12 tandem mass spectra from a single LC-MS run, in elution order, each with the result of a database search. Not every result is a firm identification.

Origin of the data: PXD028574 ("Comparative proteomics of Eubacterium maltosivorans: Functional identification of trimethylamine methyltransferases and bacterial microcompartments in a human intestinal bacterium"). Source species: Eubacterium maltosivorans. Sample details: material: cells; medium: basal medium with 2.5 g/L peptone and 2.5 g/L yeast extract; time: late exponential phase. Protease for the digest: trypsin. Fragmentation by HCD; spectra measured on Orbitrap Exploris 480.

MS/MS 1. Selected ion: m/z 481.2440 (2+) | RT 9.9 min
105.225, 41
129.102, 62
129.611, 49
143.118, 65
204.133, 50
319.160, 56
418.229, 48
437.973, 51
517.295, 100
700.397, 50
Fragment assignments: 204.133 [y2] | 319.160 [y3] | 418.229 [y4] | 517.295 [y5] | 129.102 [y1-H2O] | 700.397 [y7-NH3]
First choice: EDSIVVDGK
Probability correct: 99%

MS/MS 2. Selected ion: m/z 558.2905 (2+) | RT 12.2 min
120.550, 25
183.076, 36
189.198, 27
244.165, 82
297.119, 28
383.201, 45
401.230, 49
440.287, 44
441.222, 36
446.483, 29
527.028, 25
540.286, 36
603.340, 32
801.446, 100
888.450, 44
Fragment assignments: 244.165 [y2] | 440.287 [y4] | 603.340 [y5] | 801.446 [y7] | 401.230 [y7(2+)] | 183.076 [b2-H2O] | 297.119 [b3-H2O]
First choice: EANPTYPVPK
Probability correct: 90%

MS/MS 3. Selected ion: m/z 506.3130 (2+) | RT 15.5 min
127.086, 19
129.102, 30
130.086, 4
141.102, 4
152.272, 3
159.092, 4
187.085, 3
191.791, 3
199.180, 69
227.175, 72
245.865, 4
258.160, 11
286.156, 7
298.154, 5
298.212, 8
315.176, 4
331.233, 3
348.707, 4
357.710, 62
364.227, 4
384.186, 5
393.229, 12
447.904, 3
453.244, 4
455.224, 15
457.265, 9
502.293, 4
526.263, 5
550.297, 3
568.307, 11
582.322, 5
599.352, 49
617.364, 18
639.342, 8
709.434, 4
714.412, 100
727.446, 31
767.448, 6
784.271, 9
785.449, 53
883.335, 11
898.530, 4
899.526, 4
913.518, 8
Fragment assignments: 331.233 [y3] | 617.364 [y6] | 714.412 [y7] | 357.710 [y7(2+)] | 785.449 [y8] | 393.229 [y8(2+)] | 898.530 [y9] | 227.175 [b2] | 298.212 [b3] | 129.102 [y1-H2O] | 130.086 [y1-NH3] | 599.352 [y6-H2O] | 348.707 [y7-H2O(2+)] | 199.180 [a2] | 384.186 [internal PGTQ] | 455.224 [internal PGTQA] | 568.307 [internal PGTQAI] | 899.526 [y9 isotope]
First choice: LLAPGTQAIK
Probability correct: 99%

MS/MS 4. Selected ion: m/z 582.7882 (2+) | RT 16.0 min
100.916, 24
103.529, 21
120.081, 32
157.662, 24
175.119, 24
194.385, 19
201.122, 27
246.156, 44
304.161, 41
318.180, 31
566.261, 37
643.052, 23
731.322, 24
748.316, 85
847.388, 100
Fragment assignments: 175.119 [y1] | 304.161 [y2] | 748.316 [y6] | 847.388 [y7] | 318.180 [b3] | 120.081 [immonium F]
First choice: FGIVNTNDER
Probability correct: 90%

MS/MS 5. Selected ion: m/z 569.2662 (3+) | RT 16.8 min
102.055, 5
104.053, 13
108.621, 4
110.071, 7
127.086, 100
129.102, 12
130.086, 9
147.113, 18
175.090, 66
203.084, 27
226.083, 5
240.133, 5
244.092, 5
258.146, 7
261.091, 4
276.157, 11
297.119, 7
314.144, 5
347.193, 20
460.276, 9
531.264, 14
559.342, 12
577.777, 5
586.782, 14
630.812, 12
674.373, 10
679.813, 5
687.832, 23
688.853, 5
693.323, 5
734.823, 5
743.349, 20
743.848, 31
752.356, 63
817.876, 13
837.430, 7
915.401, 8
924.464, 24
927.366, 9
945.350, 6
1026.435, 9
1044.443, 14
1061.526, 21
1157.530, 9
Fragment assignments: 147.113 [y1] | 276.157 [y2] | 347.193 [y3] | 460.276 [y4] | 559.342 [y5] | 674.373 [y6] | 837.430 [y7] | 924.464 [y8] | 1061.526 [y9] | 531.264 [y9(2+)] | 630.812 [y11(2+)] | 687.832 [y12(2+)] | 752.356 [y13(2+)] | 817.876 [y14(2+)] | 203.084 [b2] | 129.102 [y1-H2O] | 130.086 [y1-NH3] | 258.146 [y2-H2O] | 586.782 [y10-NH3(2+)] | 743.349 [y13-H2O(2+)] | 743.848 [y13-NH3(2+)] | 175.090 [a2] | 226.083 [internal EN-H2O] | 244.092 [internal EN] | 261.091 [internal ME] | 314.144 [internal NAQ] | 102.055 [immonium E] | 104.053 [immonium M] | 110.071 [immonium H]
First choice: AMENAQHSYDVIAEK
Probability correct: 99%

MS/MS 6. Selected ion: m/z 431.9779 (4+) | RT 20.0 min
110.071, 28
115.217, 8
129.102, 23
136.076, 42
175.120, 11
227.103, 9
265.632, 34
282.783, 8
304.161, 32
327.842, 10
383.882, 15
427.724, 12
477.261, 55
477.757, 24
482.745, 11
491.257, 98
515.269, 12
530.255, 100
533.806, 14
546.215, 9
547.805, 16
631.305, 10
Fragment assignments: 175.120 [y1] | 304.161 [y2] | 530.255 [y4] | 265.632 [y4(2+)] | 631.305 [y5] | 491.257 [b8(2+)] | 327.842 [b8(3+)] | 547.805 [b9(2+)] | 482.745 [b8-NH3(2+)] | 427.724 [p-NH3(4+)] | 227.103 [internal PE] | 110.071 [immonium H] | 136.076 [immonium Y]
First choice: YKRPPMAHLTPEER
Probability correct: 90%

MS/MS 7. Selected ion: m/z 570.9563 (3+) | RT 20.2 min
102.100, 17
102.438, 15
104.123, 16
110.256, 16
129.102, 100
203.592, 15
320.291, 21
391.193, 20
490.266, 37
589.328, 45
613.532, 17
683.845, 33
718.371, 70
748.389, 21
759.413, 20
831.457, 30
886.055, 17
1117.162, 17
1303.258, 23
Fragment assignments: 391.193 [y3] | 490.266 [y4] | 589.328 [y5] | 718.371 [y6] | 831.457 [y7] | 683.845 [y11(2+)]
First choice: DTKDYEKLEVVTDR
Probability correct: 90%

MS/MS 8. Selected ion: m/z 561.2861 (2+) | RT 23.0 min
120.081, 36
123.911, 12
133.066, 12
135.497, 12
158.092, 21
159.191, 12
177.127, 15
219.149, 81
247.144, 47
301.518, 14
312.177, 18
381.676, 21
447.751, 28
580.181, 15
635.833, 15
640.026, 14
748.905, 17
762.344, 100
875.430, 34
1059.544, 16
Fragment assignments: 762.344 [y7] | 381.676 [y7(2+)] | 875.430 [y8] | 247.144 [b2] | 219.149 [a2] | 120.081 [immonium F]
First choice: FVLPNACETK
Probability correct: 60%
Close rivals: none of these, 40%

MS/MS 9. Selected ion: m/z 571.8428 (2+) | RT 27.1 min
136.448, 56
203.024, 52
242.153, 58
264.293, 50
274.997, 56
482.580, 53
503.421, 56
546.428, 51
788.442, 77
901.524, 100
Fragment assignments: 788.442 [y7] | 901.524 [y8] | 242.153 [b3]
First choice: GALIDTQALIK
Probability correct: 60%
Close rivals: none of these, 40%

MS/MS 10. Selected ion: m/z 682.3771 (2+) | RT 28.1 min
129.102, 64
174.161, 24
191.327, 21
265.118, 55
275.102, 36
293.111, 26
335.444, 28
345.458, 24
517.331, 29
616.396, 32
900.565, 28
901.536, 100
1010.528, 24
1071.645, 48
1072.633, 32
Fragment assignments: 517.331 [y4] | 616.396 [y5] | 901.536 [y8] | 1071.645 [y10] | 293.111 [b2] | 129.102 [y1-H2O] | 275.102 [b2-H2O] | 265.118 [a2]
First choice: EYGLGDIVELKK
Probability correct: 90%

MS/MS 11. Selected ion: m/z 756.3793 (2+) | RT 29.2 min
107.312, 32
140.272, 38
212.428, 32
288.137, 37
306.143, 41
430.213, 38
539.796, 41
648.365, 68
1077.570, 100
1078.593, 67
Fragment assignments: 648.365 [y6] | 1077.570 [y10] | 306.143 [b3] | 288.137 [b3-H2O]
First choice: GFTEPFNAPIAYGK
Probability correct: 60%
Close rivals: none of these, 40%

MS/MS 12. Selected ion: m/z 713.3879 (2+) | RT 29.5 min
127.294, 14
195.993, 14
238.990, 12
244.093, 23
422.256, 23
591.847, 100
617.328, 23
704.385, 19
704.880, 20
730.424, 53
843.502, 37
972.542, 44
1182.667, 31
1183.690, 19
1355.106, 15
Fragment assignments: 617.328 [y5] | 730.424 [y6] | 843.502 [y7] | 422.256 [y7(2+)] | 972.542 [y8] | 1182.667 [y10] | 591.847 [y10(2+)] | 244.093 [b2] | 704.385 [p-H2O(2+)] | 704.880 [p-NH3(2+)]
First choice: ENPLELLDAQKR
Probability correct: 90%